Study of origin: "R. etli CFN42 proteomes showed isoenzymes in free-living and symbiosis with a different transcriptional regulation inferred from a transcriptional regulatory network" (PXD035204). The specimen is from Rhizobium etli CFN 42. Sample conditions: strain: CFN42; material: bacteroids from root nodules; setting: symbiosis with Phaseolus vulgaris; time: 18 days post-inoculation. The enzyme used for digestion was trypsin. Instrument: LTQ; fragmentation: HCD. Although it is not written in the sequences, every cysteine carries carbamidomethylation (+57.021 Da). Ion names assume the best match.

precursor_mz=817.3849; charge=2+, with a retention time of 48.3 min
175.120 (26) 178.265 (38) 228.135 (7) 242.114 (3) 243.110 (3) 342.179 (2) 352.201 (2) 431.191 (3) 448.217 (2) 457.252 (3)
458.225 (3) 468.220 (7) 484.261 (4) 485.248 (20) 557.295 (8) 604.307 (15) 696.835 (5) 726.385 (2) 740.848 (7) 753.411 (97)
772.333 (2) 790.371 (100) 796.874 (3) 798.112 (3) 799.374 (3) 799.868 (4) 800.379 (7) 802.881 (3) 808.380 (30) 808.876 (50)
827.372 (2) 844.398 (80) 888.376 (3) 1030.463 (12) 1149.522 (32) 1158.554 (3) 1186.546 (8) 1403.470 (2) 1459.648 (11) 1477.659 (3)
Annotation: 175.120 = y1+ | 242.114 = b3+ | 431.191 = y4-NH3+ | 448.217 = y4+ | 457.252 = a5+ | 468.220 = b5-NH3+ | 485.248 = b5+ | 604.307 = y6+ | 696.835 = y13++ | 790.371 = y8+ | 808.380 = parent-H2O++ | 808.876 = parent-NH3++ | 827.372 = b8-NH3+ | 844.398 = b8+ | 888.376 = y9-NH3+ | 1030.463 = b10+ | 1149.522 = y11+ | 1158.554 = a12+ | 1186.546 = b12+ | 1459.648 = b15+
Candidates: {"GPSSRPFDGEGVSGER": "90%"}
Modified residues: none
Error: +3.7 ppm
Matched intensity: 67%
Observed mass: 1632.755 Da
Order not fixed by the main ion series: G1-S3, S4-R5, P6-D8, G9-E10, G11-V12, S13-E15